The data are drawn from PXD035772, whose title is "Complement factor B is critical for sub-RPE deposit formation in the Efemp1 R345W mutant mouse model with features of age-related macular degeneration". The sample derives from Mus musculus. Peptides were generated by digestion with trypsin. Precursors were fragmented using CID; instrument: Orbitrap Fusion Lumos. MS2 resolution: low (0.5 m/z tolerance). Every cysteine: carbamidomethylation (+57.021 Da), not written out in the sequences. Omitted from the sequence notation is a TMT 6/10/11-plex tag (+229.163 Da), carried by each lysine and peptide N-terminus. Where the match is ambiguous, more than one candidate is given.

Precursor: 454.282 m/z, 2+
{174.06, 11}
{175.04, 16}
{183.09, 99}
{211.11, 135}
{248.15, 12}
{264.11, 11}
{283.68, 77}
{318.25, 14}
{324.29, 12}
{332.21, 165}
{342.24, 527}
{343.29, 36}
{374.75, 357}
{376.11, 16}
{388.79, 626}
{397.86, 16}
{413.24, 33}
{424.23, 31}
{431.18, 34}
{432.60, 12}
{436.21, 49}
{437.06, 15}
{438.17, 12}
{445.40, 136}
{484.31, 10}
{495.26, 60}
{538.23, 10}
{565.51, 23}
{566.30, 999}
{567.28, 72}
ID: GHAAPIL, probability 0.95
Calculated mass: 906.5490 Da | Backbone bonds with an ion: 5 of 6 | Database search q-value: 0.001 | Precursor neutral mass: 906.549 Da | Termini: one end was not made by the enzyme
Ion assignments: 283.68 [b4^2], 332.21 [b5^2], 342.24 [y3], 388.79 [b6^2], 413.24 [y4], 424.23 [b2], 445.40 [precursor-18^2], 495.26 [b3], 566.30 [b4], 567.28 [b4+i]